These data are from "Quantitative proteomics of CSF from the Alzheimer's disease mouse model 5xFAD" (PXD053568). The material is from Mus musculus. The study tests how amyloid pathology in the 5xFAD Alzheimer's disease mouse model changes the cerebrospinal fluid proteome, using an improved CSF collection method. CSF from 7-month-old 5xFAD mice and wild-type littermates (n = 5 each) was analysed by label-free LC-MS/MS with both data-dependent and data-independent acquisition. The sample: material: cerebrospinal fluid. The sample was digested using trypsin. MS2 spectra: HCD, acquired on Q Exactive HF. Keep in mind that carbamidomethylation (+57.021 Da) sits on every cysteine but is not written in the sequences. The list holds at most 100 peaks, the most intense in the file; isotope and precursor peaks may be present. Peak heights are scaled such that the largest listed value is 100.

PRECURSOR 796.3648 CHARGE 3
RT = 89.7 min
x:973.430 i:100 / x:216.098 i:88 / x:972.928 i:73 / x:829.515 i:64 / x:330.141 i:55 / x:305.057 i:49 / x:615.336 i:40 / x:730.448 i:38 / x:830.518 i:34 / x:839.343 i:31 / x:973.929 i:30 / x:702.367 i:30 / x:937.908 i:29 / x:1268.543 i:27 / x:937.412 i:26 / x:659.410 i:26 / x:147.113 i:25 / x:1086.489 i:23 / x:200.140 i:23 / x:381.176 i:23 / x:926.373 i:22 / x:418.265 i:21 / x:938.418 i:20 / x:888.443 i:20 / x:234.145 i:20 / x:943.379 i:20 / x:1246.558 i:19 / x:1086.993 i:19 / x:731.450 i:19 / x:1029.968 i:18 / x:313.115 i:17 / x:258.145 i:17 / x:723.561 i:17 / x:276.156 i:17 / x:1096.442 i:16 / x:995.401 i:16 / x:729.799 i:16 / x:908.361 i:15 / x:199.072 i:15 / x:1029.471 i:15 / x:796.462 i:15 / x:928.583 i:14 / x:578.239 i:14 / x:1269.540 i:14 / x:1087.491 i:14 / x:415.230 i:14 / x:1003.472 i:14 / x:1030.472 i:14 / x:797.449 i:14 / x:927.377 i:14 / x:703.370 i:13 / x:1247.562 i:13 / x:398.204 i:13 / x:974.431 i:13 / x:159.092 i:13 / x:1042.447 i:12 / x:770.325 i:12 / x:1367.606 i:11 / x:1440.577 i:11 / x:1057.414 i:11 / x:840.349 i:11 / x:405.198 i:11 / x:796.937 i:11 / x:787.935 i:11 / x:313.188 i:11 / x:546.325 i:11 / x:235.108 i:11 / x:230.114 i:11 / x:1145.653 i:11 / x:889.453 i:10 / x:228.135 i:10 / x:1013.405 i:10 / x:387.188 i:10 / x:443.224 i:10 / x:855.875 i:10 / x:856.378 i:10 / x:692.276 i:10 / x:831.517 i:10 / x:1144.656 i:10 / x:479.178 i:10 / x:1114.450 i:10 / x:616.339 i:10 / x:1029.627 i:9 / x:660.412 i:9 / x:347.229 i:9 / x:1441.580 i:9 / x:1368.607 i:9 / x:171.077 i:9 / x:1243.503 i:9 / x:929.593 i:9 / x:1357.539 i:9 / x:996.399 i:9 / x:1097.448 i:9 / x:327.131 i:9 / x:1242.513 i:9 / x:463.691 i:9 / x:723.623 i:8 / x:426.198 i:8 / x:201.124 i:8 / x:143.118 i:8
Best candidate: TNNIAYEDVVGGEDWSPIEEK + a sodium ion in place of a proton (+21.982 Da) (site open)
P(correct): 90%
Other candidates: none found
Protein's organism: Mus musculus
Observed mass: 2386.073 Da
Identified fragments:
| m/z | ion |
|---|---|
| 147.113 | y1 |
| 276.156 | y2 |
| 405.198 | y3 |
| 615.336 | y5 |
| 702.367 | y6 |
| 888.443 | y7 |
| 1003.472 | y8 |
| 1268.543 | y11 |
| 1367.606 | y12 |
| 855.875 | y15++ |
| 937.412 | y16++ |
| 972.928 | y17++ |
| 1029.471 | y18++ |
| 1086.489 | y19++ |
| 216.098 | b2 |
| 330.141 | b3 |
| 443.224 | b4 |
| 258.145 | y2-H2O |
| 387.188 | y3-H2O |
| 199.072 | b2-NH3 |
| 313.115 | b3-NH3 |
| 426.198 | b4-NH3 |
| 415.230 | a4 |
| 313.188 | int(VVGG) |
| 479.178 | int(AYED) |
| 159.092 | imm. W |
| 616.339 | y5 iso1 |
| 703.370 | y6 iso1 |
| 856.378 | y15++ iso1 |
| 889.453 | y7 iso1 |
| 937.908 | y16++ iso1 |
| 938.418 | y16++ iso2 |
| 973.430 | y17++ iso1 |
| 973.929 | y17++ iso2 |
| 974.431 | y17++ iso3 |
| 1029.968 | y18++ iso1 |
| 1030.472 | y18++ iso2 |
| 1086.993 | y19++ iso1 |
| 1087.491 | y19++ iso2 |
| 1269.540 | y11 iso1 |
| 1368.607 | y12 iso1 |